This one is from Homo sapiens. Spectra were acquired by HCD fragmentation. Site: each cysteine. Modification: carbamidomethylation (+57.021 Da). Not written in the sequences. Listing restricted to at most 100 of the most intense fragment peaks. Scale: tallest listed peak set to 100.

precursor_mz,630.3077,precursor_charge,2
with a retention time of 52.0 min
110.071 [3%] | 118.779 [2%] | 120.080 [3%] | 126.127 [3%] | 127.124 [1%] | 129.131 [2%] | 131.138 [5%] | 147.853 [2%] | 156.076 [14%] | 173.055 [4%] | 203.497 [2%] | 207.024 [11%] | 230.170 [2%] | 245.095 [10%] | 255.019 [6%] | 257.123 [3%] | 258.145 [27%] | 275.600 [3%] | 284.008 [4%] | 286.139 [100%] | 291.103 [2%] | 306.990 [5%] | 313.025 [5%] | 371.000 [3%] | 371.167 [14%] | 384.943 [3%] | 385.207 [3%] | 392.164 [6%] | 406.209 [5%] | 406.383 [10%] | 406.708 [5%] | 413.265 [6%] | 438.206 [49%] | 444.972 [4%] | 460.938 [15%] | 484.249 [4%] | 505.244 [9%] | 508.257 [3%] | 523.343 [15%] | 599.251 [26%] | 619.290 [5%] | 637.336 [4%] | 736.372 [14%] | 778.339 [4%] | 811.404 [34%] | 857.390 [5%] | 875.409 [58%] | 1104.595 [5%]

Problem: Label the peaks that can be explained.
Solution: {"y1 +H": 156.076, "y2 +T": 257.123, "y3 +N": 371.167, "y4 +I": 484.249, "y7 +PM(ox)F": 875.409, "y7++": 438.206, "b2 +DG": 173.055, "b3 +L": 286.139, "b4 +V": 385.207, "y7-CH4SO": 811.404, "y7-H2O": 857.390, "y7-CH4SO++": 406.209, "a3": 258.145, "internal PM(ox)": 245.095, "internal PM(ox)F": 392.164, "internal PM(ox)FI": 505.244, "internal PM(ox)FIN": 619.290, "immonium H": 110.071, "immonium F": 120.080, "y7-CH4SO++ 13C": 406.708}

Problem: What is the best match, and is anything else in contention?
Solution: DGLVPM(ox)FINTH
Confidence: 0.99

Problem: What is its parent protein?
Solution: Endoplasmic reticulum mannosyl-oligosaccharide 1,2-alpha-mannosidase (MAN1B1, Q9UKM7), residues 436 to 446.

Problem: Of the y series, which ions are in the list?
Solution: y1, y2, y3, y4 and y7.

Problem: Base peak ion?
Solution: That peak, m/z 286.139, is b3: the first 3 residues (DGL), charge 1+.